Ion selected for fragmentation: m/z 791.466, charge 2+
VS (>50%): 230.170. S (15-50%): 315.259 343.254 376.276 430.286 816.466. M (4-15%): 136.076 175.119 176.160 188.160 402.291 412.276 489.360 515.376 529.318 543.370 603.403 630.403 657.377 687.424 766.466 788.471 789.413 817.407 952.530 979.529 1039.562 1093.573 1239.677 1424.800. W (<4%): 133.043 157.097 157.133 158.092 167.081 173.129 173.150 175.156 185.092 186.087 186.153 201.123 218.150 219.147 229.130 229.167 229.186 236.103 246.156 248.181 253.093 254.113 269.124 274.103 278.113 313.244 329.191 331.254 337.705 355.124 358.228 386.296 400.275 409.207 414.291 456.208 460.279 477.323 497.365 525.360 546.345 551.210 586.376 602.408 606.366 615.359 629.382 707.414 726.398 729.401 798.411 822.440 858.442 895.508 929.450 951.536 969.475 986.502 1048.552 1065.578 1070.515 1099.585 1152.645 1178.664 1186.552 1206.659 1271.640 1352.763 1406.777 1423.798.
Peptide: [TMT6plex]-LSISGEYNLK[TMT6plex] (prob. 99%)
Modified residues: a TMT 6/10/11-plex tag on the N-terminus and a TMT 6/10/11-plex tag on K10
Molecular formula: C66[13C]8H122N14[15N]2O21
Monoisotopic mass: 1580.9180 Da
Bonds covered: 9 of 9
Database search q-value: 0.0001
Stretches of unproven order: none
Marked peaks: 376.276 -> y1 | 489.360 -> y2 | 603.403 -> y3 | 766.466 -> y4 | 895.508 -> y5 | 952.530 -> y6 | 1039.562 -> y7 | 1152.645 -> y8 | 1239.677 -> y9 | 343.254 -> b1 | 430.286 -> b2 | 543.370 -> b3 | 630.403 -> b4 | 687.424 -> b5 | 816.466 -> b6 | 979.529 -> b7 | 1093.573 -> b8 | 1206.659 -> b9 | 586.376 -> y3-NH3 | 412.276 -> b2-H2O | 525.360 -> b3-H2O | 315.259 -> a1 | 402.291 -> a2 | 515.376 -> a3 | 602.408 -> a4 | 788.471 -> a6 | 951.536 -> a7 | 1065.578 -> a8 | 1178.664 -> a9 | 173.129 -> int. SI-CO | 201.123 -> int. SI | 274.103 -> int. SGE | 278.113 -> int. YN | 136.076 -> immonium Y | 230.170 -> tag ion

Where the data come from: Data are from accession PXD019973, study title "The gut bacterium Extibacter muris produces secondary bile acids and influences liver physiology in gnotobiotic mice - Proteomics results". The analysed material came from Mus musculus. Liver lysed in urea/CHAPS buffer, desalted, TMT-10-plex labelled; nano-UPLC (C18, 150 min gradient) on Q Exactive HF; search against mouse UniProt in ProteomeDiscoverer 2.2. Sample details: material: liver. The protein sample was treated with trypsin for digestion. Instrument | Q Exactive HF.